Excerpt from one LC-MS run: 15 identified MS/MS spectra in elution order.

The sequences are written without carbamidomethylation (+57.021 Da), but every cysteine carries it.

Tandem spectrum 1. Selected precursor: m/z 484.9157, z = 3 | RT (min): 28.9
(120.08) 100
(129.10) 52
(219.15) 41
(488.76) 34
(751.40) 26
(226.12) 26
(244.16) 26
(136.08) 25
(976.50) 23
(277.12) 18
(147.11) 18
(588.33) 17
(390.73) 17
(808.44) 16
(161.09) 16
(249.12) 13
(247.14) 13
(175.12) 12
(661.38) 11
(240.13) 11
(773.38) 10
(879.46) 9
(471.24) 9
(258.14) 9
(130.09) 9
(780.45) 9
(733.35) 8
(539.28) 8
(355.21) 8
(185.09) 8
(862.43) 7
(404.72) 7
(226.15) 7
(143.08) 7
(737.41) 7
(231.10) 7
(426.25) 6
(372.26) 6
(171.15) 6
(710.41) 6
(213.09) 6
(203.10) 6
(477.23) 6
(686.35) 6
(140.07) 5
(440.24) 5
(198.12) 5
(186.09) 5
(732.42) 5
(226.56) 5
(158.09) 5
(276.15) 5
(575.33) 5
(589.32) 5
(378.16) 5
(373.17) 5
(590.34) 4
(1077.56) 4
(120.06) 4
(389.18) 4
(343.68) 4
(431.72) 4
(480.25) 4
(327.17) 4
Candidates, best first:
- VFETPQYSEKPK [0.99]
PTMs: none; Neutral mass: 1451.725 Da; Residues whose order the peaks leave open: V1-F2, S8-E9
Annotation: 120.08 imm(F), 129.10 y(1)-18, 130.09 y(1)-17, 136.08 imm(Y), 147.11 y(1), 198.12 int PQ-28, 203.10 int ET-28, 213.09 int ET-18, 219.15 a(2), 226.12 int PQ, 226.15 y(2)-18, 231.10 int ET, 240.13 int EK-18, 244.16 y(2), 247.14 b(2), 249.12 int FE-28, 258.14 int EK, 277.12 int FE, 327.17 int TPQ, 372.26 y(3), 378.16 int FET, 389.18 int PQY, 431.72 y(7)-17^2, 477.23 b(4), 488.76 y(8)^2, 539.28 y(9)^2, 588.33 y(5), 733.35 int PQYSEK, 751.40 y(6), 862.43 y(7)-17, 879.46 y(7), 976.50 y(8), 1077.56 y(9)

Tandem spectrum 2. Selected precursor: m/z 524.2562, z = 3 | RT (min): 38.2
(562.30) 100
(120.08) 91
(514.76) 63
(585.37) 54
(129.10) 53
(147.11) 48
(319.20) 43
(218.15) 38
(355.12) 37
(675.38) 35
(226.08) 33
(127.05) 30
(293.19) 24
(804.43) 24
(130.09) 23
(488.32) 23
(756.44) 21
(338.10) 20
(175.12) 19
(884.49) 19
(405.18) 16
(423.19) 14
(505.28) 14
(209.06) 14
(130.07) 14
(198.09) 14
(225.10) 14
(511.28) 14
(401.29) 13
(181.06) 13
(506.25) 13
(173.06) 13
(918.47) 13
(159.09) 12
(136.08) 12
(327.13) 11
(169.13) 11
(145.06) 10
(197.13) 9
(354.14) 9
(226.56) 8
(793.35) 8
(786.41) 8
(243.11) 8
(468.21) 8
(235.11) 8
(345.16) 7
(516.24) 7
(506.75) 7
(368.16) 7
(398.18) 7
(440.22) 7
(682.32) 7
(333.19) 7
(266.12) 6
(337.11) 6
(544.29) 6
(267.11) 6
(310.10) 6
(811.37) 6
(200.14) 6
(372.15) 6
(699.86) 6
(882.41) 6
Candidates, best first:
- GDFTEHQGNPSLLR [0.99]
PTMs: none; Neutral mass: 1569.747 Da; Residues whose order the peaks leave open: G1-D2, F3-E5, G8-N9
Annotation: 120.08 imm(F), 145.06 a(2), 173.06 b(2), 175.12 y(1), 293.19 y(5)^2, 368.16 int TEH, 401.29 y(3), 488.32 y(4), 511.28 y(9)^2, 585.37 y(5), 699.86 y(12)^2, 756.44 y(7), 884.49 y(8)
Likely also present: QNELGWTAK (2+), giving 147.11 y(1), 218.15 y(2), 243.11 b(2), 319.20 y(3), 372.15 b(3), 505.28 y(4), 562.30 y(5), 675.38 y(6), 804.43 y(7), 918.47 y(8)

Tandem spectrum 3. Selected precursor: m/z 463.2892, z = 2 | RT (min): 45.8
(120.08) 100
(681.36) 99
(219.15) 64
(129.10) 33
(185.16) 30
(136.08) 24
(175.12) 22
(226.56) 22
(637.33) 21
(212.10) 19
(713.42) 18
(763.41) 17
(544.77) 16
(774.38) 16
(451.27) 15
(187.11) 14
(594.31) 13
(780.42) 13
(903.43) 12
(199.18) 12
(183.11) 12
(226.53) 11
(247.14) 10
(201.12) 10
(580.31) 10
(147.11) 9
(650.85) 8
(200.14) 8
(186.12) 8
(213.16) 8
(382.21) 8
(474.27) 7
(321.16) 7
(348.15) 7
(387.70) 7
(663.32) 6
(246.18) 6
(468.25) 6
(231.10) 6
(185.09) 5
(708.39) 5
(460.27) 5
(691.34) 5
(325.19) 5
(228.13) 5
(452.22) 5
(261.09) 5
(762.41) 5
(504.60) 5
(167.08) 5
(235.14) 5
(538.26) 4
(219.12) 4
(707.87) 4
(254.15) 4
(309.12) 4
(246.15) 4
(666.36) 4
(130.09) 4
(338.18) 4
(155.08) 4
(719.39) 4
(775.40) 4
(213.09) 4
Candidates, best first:
- VIGPVVDVK [0.90]
PTMs: none; Neutral mass: 924.564 Da; Residues whose order the peaks leave open: V1-I2, G3-V5, V6-D7
Annotation: 129.10 y(1)-18, 130.09 y(1)-17, 147.11 y(1), 185.16 a(2), 213.16 b(2), 246.18 y(2), 460.27 y(4), 713.42 y(7)
Likely also present: FVTEIYR (2+), giving 175.12 y(1), 247.14 b(2), 338.18 y(2), 451.27 y(3), 580.31 y(4), 681.36 y(5), 780.42 y(6)

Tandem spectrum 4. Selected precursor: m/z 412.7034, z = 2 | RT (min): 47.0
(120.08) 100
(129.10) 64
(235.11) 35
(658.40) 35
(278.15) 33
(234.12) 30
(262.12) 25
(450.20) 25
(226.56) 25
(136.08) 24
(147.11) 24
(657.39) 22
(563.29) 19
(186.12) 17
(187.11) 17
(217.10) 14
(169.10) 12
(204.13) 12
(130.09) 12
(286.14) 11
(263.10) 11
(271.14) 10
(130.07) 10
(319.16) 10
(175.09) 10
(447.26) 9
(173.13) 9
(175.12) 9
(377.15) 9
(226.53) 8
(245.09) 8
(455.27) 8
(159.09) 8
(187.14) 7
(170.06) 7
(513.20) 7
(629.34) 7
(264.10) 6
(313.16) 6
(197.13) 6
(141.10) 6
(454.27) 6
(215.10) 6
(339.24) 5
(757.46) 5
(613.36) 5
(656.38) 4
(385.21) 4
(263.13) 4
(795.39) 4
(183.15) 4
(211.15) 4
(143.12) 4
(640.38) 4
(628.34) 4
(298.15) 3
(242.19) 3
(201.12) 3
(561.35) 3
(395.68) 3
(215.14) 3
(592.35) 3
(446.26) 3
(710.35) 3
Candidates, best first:
- NFLGDMK [0.99]
PTMs: none; Neutral mass: 823.392 Da; Residues whose order the peaks leave open: G4-D5
Annotation: 120.08 imm(F), 129.10 y(1)-18, 130.09 y(1)-17, 147.11 y(1), 234.12 a(2), 245.09 b(2)-17, 262.12 b(2), 278.15 y(2), 286.14 int LGD, 450.20 y(4), 563.29 y(5), 710.35 y(6)

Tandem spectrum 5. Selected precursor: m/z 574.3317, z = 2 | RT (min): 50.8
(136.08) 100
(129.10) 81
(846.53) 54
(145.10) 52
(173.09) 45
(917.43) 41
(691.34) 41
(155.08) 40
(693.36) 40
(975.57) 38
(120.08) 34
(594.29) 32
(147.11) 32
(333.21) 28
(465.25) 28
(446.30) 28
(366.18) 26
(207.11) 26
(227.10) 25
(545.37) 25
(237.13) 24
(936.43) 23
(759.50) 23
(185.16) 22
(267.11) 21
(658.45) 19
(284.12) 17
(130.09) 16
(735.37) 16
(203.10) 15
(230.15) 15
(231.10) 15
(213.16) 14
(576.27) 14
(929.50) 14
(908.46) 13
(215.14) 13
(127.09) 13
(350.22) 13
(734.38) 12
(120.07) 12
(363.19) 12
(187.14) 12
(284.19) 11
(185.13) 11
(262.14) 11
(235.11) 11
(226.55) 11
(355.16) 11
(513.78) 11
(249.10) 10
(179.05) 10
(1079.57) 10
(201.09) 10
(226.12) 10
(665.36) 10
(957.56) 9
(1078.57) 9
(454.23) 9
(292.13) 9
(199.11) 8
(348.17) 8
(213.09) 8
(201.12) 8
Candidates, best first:
- ATESTLVLSVK [0.99]
PTMs: none; Neutral mass: 1146.649 Da; Residues whose order the peaks leave open: A1-T2, S9-V10
Annotation: 129.10 y(1)-18, 130.09 y(1)-17, 145.10 a(2), 147.11 y(1), 155.08 b(2)-18, 173.09 b(2), 284.12 b(3)-18, 333.21 y(3), 446.30 y(4), 545.37 y(5), 658.45 y(6), 759.50 y(7), 846.53 y(8), 957.56 y(9)-18, 975.57 y(9)

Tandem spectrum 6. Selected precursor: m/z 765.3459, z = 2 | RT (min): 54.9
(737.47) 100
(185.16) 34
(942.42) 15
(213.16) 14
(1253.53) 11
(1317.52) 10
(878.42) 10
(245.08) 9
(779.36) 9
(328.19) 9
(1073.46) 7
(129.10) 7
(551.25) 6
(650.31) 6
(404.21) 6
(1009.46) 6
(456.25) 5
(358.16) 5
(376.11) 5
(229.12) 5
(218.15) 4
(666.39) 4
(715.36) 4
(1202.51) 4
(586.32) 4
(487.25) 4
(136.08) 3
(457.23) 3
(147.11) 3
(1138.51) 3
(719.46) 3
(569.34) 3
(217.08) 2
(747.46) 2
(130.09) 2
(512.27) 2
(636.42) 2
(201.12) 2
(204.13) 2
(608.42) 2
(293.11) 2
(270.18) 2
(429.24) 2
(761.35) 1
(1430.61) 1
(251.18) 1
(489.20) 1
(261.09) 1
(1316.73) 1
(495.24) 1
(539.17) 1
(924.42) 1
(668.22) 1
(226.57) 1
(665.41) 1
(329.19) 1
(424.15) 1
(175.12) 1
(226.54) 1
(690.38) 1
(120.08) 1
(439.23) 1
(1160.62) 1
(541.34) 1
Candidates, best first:
- VLDEMYEVM[Oxidation]GEAK [0.99]
PTMs: oxidation on M9; Neutral mass: 1528.677 Da; Residues whose order the peaks leave open: G10-E11
Annotation: 129.10 y(1)-18, 130.09 y(1)-17, 136.08 imm(Y), 147.11 y(1), 185.16 a(2), 201.12 y(2)-17, 213.16 b(2), 218.15 y(2), 328.19 b(3), 358.16 int LDE, 376.11 int DEM, 404.21 y(4), 424.15 int EMY, 429.24 a(4), 457.23 b(4), 487.25 y(5)-64, 489.20 int LDEM, 551.25 y(5), 586.32 y(6)-64, 650.31 y(6), 715.36 y(7)-64, 761.35 y(7)-18, 779.36 y(7), 878.42 y(8)-64, 942.42 y(8), 1009.46 y(9)-64, 1073.46 y(9), 1138.51 y(10)-64, 1202.51 y(10), 1253.53 y(11)-64, 1317.52 y(11), 1430.61 y(12)

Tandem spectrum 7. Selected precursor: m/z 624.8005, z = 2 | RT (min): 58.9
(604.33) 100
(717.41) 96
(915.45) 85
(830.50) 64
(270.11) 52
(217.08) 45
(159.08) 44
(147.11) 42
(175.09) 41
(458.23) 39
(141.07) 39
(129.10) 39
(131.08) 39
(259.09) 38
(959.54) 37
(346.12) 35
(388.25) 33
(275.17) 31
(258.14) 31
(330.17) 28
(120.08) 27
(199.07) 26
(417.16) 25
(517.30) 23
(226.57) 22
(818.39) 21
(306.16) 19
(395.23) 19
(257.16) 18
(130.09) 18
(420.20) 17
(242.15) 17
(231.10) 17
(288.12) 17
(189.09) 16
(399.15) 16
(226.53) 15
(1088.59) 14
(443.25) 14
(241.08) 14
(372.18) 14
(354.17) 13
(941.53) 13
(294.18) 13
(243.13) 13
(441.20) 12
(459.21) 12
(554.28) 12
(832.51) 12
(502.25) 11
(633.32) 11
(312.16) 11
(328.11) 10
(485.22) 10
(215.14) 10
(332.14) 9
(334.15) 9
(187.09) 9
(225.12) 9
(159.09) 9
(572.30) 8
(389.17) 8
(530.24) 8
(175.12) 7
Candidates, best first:
- FWPGQNVGMGR [0.99]
PTMs: none; Neutral mass: 1247.586 Da; Residues whose order the peaks leave open: F1-W2, G4-Q5, N6-V7, G8-G10
Annotation: 120.08 imm(F), 159.09 imm(W), 175.12 y(1), 306.16 a(2), 334.15 b(2), 420.20 y(4), 458.23 y(9)^2, 633.32 y(6), 818.39 y(8), 915.45 y(9)
Likely also present: ASEELLSELQK (2+), giving 147.11 y(1), 159.08 b(2), 275.17 y(2), 288.12 b(3), 388.25 y(3), 417.16 b(4), 517.30 y(4), 530.24 b(5), 604.33 y(5), 717.41 y(6), 830.50 y(7), 959.54 y(8)

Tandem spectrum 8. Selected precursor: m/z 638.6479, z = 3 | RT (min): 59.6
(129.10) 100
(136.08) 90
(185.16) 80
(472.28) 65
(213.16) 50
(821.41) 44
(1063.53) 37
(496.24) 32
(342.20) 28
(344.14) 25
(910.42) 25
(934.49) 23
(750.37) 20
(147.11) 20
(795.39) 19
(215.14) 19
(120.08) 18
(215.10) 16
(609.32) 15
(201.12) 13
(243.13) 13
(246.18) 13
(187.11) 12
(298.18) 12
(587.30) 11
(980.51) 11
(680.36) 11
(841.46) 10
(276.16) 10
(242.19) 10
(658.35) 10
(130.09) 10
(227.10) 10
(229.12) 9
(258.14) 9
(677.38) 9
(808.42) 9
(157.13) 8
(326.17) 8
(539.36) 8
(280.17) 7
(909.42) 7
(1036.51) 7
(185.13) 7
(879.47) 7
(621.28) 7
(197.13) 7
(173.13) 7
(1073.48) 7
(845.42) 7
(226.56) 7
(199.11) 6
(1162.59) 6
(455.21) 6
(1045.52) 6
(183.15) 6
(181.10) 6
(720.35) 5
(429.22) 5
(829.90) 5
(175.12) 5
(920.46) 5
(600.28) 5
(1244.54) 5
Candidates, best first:
- KIPTVMGNYDDAIGYEK [0.99]
PTMs: none; Neutral mass: 1912.922 Da; Residues whose order the peaks leave open: K1-I2, P3-V5, G7-N8, G14-Y15
Annotation: 129.10 y(1)-18, 130.09 y(1)-17, 136.08 imm(Y), 147.11 y(1), 242.19 b(2), 258.14 y(2)-18, 276.16 y(2), 280.17 int PTV-18, 298.18 int PTV, 429.22 int PTVM, 496.24 y(4), 539.36 b(5), 600.28 int PTVMGN, 609.32 y(5), 680.36 y(6), 795.39 y(7), 841.46 b(8), 910.42 y(8), 1073.48 y(9), 1244.54 y(11)

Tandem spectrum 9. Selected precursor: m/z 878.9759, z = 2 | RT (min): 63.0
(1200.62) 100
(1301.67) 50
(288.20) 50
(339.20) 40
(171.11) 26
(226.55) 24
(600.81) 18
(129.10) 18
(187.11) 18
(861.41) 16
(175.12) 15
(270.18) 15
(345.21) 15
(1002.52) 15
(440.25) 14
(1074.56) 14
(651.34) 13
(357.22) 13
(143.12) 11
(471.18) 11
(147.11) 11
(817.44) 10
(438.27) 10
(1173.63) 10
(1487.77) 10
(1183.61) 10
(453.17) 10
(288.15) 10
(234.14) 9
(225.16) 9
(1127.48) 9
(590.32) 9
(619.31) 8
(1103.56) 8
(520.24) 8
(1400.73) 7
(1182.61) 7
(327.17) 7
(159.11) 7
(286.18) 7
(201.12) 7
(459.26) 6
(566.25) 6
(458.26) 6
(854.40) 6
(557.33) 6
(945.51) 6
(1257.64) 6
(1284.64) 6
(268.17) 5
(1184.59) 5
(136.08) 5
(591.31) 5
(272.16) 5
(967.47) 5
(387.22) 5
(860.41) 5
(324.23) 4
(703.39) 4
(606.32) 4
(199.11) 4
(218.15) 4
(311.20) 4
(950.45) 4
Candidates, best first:
- GLVSVTPTGQNLNELSK [0.99]
PTMs: none; Neutral mass: 1755.937 Da; Residues whose order the peaks leave open: G1-L2, G9-Q10, N13-L15
Annotation: 129.10 y(1)-18, 143.12 a(2), 147.11 y(1), 159.11 int VS-28, 171.11 b(2), 187.11 int VS, 199.11 int TP, 201.12 int VT, 234.14 y(2), 268.17 int VSV-18, 270.18 b(3), 286.18 int VSV, 288.15 int SVT, 339.20 b(4)-18, 357.22 b(4), 438.27 b(5)-18, 458.26 y(4)-18, 557.33 b(6), 590.32 y(5), 600.81 y(11)^2, 651.34 y(12)^2, 703.39 y(6), 817.44 y(7), 1002.52 y(9), 1103.56 y(10), 1182.61 y(11)-18, 1183.61 y(11)-18 13C, 1200.62 y(11), 1284.64 y(12)-17, 1301.67 y(12), 1400.73 y(13), 1487.77 y(14)

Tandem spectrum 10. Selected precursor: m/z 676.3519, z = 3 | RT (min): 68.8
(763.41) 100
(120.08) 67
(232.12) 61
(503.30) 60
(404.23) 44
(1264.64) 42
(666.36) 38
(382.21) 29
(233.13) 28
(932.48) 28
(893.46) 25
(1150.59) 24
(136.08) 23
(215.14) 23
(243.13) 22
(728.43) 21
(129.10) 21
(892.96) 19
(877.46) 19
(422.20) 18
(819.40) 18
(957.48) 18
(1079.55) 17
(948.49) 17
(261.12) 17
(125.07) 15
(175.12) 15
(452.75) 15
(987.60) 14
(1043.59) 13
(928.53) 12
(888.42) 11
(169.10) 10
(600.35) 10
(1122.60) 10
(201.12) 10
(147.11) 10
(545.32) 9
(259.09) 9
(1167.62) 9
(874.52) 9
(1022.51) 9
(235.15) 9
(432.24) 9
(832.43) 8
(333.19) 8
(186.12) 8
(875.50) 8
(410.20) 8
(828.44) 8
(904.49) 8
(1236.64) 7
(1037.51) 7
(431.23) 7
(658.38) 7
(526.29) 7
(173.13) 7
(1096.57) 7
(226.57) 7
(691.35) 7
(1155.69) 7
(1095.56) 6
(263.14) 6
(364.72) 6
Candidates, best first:
- IEEYRQLFANPYVAASR [0.99]
PTMs: none; Neutral mass: 2026.034 Da; Residues whose order the peaks leave open: Y4-R5, A15-S16
Annotation: 120.08 imm(F), 136.08 imm(Y), 175.12 y(1), 215.14 a(2), 233.13 int PY-28, 235.15 int YV-28, 243.13 b(2), 259.09 int EE, 261.12 int PY, 263.14 int YV, 333.19 y(3), 382.21 y(7)^2, 404.23 y(4), 410.20 b(6)^2, 431.23 int PYVA, 503.30 y(5), 545.32 int RQLF, 666.36 y(6), 691.35 b(5), 763.41 y(7), 819.40 b(6), 828.44 y(14)^2, 877.46 y(8), 892.96 y(15)^2, 893.46 y(15)^2 13C, 904.49 a(7), 932.48 b(7), 948.49 y(9), 957.48 y(16)^2, 1079.55 b(8), 1095.56 y(10), 1096.57 y(10) 13C, 1122.60 a(9), 1150.59 b(9), 1236.64 a(10), 1264.64 b(10)

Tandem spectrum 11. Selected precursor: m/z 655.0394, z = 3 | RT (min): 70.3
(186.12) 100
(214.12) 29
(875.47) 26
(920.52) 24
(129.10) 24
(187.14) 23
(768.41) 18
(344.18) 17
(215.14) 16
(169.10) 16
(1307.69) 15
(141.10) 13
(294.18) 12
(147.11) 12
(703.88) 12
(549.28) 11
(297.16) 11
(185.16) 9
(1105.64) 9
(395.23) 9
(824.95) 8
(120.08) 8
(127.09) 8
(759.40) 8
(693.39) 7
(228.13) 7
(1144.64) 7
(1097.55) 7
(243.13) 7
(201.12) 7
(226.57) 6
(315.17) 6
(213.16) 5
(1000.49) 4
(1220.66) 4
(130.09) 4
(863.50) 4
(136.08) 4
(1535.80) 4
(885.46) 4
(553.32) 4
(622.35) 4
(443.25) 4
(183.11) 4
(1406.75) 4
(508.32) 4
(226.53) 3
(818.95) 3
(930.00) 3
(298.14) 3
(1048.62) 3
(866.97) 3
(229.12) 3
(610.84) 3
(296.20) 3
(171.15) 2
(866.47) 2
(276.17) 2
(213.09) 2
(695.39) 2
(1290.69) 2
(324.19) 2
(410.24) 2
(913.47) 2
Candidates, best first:
- GAVVILEHPSYVYLFKK [0.85]
- another sequence or form [0.15]
PTMs: none; Neutral mass: 1962.096 Da; Residues whose order the peaks leave open: G1-V3, I5-H8, P9-K16
Annotation: 120.08 imm(F), 129.10 y(1)-18, 130.09 y(1)-17, 136.08 imm(Y), 147.11 y(1), 228.13 b(3), 410.24 b(8)^2, 818.95 y(13)^2, 1144.64 y(9)

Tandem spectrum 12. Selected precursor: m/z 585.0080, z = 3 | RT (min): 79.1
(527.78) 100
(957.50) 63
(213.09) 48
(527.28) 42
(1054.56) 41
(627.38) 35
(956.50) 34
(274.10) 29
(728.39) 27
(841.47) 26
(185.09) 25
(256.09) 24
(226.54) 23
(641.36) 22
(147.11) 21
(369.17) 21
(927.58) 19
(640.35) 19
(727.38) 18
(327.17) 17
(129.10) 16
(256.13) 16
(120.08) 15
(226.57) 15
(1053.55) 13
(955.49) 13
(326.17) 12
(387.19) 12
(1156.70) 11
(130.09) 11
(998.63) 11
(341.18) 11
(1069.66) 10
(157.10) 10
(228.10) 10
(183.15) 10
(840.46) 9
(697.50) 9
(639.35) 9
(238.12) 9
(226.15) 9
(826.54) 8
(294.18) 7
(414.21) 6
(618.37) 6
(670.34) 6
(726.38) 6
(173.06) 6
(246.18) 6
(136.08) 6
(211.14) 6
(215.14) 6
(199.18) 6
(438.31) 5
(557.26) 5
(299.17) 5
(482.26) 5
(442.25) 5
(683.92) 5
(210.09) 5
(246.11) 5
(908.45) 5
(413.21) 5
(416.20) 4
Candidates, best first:
- DGTLIPSAATEIPKLVK [0.99]
PTMs: none; Neutral mass: 1752.002 Da; Residues whose order the peaks leave open: D1-G2, I12-L15
Annotation: 129.10 y(1)-18, 130.09 y(1)-17, 147.11 y(1), 173.06 b(2), 238.12 int PSA-18, 246.11 a(3), 246.18 y(2), 256.09 b(3)-18, 256.13 int PSA, 274.10 b(3), 369.17 b(4)-18, 387.19 b(4), 438.31 int PKLV, 482.26 b(5)-18, 557.26 int PSAATE, 618.37 y(12)-18^2, 627.38 y(12)^2, 683.92 y(13)^2, 697.50 y(6), 826.54 y(7), 927.58 y(8), 998.63 y(9), 1069.66 y(10), 1156.70 y(11)

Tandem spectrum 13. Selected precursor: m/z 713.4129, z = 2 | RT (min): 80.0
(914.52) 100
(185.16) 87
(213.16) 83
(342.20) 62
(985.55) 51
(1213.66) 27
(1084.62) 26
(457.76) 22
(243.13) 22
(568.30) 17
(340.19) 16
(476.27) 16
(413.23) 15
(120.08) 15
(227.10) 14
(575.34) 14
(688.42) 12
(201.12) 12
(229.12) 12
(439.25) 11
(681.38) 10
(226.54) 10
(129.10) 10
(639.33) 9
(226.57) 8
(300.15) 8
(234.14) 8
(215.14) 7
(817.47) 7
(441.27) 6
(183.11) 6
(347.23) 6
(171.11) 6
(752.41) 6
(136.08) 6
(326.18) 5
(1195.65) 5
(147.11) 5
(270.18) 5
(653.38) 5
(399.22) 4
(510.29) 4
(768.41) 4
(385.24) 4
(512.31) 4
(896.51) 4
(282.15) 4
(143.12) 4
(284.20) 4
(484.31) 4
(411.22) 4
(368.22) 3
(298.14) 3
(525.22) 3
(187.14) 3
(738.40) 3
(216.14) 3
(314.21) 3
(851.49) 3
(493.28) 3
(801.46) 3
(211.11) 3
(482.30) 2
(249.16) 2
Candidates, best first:
- VLEVAPEIVELSK [0.99]
PTMs: none; Neutral mass: 1424.811 Da; Residues whose order the peaks leave open: V1-L2
Annotation: 129.10 y(1)-18, 143.12 int VA-28, 147.11 y(1), 171.11 int VA, 183.11 int LS-18, 185.16 a(2), 201.12 int LS, 211.11 int EV-18, 213.16 b(2), 215.14 int LE-28, 216.14 y(2)-18, 227.10 int PE, 229.12 int EV, 234.14 y(2), 243.13 int LE, 282.15 int EVA-18, 298.14 int APE, 300.15 int EVA, 314.21 a(3), 340.19 int PEI, 342.20 b(3), 347.23 y(3), 411.22 int APEI, 439.25 int PEIV, 441.27 b(4), 457.76 y(8)^2, 476.27 y(4), 484.31 a(5), 493.28 y(9)^2, 512.31 b(5), 568.30 int PEIVE, 575.34 y(5), 681.38 int PEIVEL, 688.42 y(6), 738.40 b(7), 817.47 y(7), 851.49 b(8), 896.51 y(8)-18, 914.52 y(8), 985.55 y(9), 1084.62 y(10), 1195.65 y(11)-18, 1213.66 y(11)

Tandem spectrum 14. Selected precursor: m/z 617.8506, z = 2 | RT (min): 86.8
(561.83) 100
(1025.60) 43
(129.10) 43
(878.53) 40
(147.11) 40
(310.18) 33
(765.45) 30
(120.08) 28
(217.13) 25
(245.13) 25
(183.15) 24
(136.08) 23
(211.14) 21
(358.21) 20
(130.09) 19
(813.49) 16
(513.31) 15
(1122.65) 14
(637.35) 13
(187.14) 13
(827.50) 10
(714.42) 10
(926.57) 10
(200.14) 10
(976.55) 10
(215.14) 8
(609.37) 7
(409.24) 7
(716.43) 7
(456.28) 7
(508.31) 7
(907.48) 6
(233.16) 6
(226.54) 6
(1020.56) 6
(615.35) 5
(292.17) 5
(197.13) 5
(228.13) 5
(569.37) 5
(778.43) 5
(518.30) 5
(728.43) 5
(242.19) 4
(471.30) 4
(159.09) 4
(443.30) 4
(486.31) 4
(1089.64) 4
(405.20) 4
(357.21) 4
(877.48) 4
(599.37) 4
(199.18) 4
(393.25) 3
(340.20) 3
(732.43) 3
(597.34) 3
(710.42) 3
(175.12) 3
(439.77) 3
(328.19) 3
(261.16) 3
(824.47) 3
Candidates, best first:
- LTLEEFEIIK [0.90]
PTMs: none; Neutral mass: 1233.687 Da; Residues whose order the peaks leave open: L1-T2, E5-I9
Annotation: 120.08 imm(F), 129.10 y(1)-18, 130.09 y(1)-17, 147.11 y(1), 187.14 a(2), 197.13 b(2)-18, 215.14 b(2), 242.19 y(2)-18, 778.43 y(6), 907.48 y(7), 1020.56 y(8)

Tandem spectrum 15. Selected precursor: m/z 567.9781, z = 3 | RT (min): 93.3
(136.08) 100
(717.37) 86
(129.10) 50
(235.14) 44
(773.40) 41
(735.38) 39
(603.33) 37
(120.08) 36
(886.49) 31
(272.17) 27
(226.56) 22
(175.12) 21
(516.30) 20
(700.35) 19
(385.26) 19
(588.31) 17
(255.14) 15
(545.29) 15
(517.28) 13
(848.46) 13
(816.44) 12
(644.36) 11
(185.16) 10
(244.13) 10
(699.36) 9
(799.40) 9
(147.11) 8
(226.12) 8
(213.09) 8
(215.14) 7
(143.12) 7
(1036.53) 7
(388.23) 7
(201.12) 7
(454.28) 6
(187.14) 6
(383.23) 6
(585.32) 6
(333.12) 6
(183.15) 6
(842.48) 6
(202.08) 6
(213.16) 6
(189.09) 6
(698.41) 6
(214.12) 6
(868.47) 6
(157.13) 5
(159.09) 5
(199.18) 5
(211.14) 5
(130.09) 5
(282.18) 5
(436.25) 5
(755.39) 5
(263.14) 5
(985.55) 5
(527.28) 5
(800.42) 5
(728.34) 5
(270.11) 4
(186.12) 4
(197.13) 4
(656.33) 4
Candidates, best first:
- STDKIVELVNSMIPR [0.99]
PTMs: none; Neutral mass: 1700.912 Da; Residues whose order the peaks leave open: S1-T2, D3-I5
Annotation: 175.12 y(1), 183.15 int IP-28, 185.16 int IV-28, 186.12 int VN-28, 189.09 b(2), 202.08 int NS, 211.14 int IP, 213.16 int IV, 214.12 int VN, 244.13 int DK, 255.14 y(2)-17, 272.17 y(2), 333.12 int NSM, 385.26 y(3), 516.30 y(4), 527.28 b(5)-18, 545.29 b(5), 585.32 y(5)-18, 603.33 y(5), 644.36 b(6), 699.36 y(6)-18, 700.35 y(6)-17, 717.37 y(6), 755.39 b(7)-18, 773.40 b(7), 816.44 y(7), 868.47 b(8)-18, 886.49 b(8), 985.55 b(9)

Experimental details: Organism(s): Fervidobacterium pennivorans DSM 9078. The sample: strain: DSM 9078; genome: CP003260. The peptides come from proteins digested with trypsin. Tandem mass spectra were obtained on Orbitrap Exploris 480.